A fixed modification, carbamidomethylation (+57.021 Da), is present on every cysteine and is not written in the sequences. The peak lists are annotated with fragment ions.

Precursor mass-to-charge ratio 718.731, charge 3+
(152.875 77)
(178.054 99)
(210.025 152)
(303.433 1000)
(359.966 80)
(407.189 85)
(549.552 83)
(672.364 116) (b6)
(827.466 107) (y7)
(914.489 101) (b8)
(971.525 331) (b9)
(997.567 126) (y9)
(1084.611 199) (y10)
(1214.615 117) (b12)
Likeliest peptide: VSRDTLLEGVSGILEHSLTK - 90%
Mods: none
Matched intensity: 41%
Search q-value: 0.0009
Source protein: Large ribosomal subunit protein uL1 (Dvir\GJ11814, B4LDM3)
Position in protein: 5-24
Taxon: Drosophila virilis
Observed mass: 2153.171 Da

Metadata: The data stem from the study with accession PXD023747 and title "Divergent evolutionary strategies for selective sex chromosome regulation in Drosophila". The sample comes from Drosophila virilis. Experimental condition: treatment: FLAG-only control pull-down; extract: anti-FLAG affinity purification, on-bead tryptic digest. Digestion of the proteins employed trypsin. Mass spectrometer Q Exactive HF, fragmentation HCD.